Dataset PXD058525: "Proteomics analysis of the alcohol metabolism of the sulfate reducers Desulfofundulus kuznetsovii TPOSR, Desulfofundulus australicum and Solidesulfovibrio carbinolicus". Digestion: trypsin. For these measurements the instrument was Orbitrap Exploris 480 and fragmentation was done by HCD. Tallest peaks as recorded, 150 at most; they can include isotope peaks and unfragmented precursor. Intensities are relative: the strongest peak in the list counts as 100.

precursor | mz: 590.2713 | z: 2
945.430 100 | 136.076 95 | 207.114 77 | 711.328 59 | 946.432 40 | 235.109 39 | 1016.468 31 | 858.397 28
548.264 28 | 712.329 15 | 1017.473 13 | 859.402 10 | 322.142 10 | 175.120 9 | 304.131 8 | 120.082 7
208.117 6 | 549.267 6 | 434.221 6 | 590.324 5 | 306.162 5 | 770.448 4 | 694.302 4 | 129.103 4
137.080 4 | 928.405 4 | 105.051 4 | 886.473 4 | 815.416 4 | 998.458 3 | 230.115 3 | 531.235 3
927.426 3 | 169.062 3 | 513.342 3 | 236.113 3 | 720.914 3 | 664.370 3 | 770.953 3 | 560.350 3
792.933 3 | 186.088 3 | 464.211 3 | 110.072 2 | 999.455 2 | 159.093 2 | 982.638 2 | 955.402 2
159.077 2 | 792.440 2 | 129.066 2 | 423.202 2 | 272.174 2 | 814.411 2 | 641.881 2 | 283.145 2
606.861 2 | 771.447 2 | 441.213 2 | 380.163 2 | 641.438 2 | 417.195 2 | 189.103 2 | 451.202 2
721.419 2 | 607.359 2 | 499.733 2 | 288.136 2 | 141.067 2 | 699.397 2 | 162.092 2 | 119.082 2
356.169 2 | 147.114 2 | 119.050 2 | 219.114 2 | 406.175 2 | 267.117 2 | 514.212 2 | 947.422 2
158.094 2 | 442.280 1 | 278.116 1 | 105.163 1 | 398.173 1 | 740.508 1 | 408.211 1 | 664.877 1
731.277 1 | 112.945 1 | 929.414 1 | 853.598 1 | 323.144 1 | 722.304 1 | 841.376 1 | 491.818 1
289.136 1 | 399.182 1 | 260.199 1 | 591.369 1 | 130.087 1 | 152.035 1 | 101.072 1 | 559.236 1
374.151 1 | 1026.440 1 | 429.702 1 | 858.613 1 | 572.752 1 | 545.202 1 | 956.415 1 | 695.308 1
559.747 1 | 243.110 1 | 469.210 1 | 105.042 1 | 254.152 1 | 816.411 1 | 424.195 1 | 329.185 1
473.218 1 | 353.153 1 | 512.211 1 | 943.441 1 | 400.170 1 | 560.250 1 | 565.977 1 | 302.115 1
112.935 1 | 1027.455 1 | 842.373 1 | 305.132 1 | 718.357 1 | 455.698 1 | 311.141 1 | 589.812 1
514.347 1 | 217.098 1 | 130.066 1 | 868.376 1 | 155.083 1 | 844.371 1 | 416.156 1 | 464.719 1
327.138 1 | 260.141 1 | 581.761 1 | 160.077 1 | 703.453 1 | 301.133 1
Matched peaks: 175.120 = y1 +R, 306.162 = y2 +M, 434.221 = y3 +Q, 548.264 = y4 +N, 711.328 = y5 +Y, 356.169 = y5^2, 858.397 = y6 +F, 429.702 = y6^2, 945.430 = y7 +S, 473.218 = y7^2, 1016.468 = y8 +A, 235.109 = b2 +YA, 322.142 = b3 +S, 469.210 = b4 +F, 158.094 = y1-NH3, 417.195 = y3-NH3, 531.235 = y4-NH3, 694.302 = y5-NH3, 841.376 = y6-NH3, 927.426 = y7-H2O, 928.405 = y7-NH3, 464.211 = y7-H2O^2, 998.458 = y8-H2O, 499.733 = y8-H2O^2, 217.098 = b2-H2O, 304.131 = b3-H2O, 451.202 = b4-H2O, 207.114 = a2, 441.213 = a4, 581.761 = p-NH3^2, 141.067 = internal-AS-H2O, 159.077 = internal-AS, 243.110 = internal-NQ, 278.116 = internal-YN, 283.145 = internal-FY-CO, 311.141 = internal-FY, 374.151 = internal-NQM, 380.163 = internal-SFY-H2O, 398.173 = internal-SFY, 406.175 = internal-YNQ, 101.072 = immonium Q, 120.082 = immonium F, 136.076 = immonium Y, 137.080 = immonium Y 13C, 208.117 = a2 13C, 236.113 = b2 13C, 305.132 = b3-H2O 13C, 323.144 = b3 13C, 549.267 = y4 13C, 695.308 = y5-NH3 13C, 712.329 = y5 13C, 842.373 = y6-NH3 13C, 859.402 = y6 13C, 929.414 = y7-NH3 13C, 946.432 = y7 13C, 999.455 = y8-H2O 13C, 1017.473 = y8 13C
Top hit: YASFYNQMR
Posterior probability: 99%
Modified residues: none | Monoisotopic mass: 1178.5179 Da | Backbone bonds with an ion: 8 of 8 | Protein: Glutamate-1-semialdehyde 2,1-aminomutase (hemL, A0A4P6HX69) | Residues: 376-384 | Neutral mass: 1178.528 Da | Order not shown by the fragments: none
Likely also present: GQWDYHEIVKPGVLK (3+), giving 147.114 = y1, 186.088 = b2, 260.199 = y2, 513.342 = y5, 641.438 = y6, 740.508 = y7, 982.638 = y9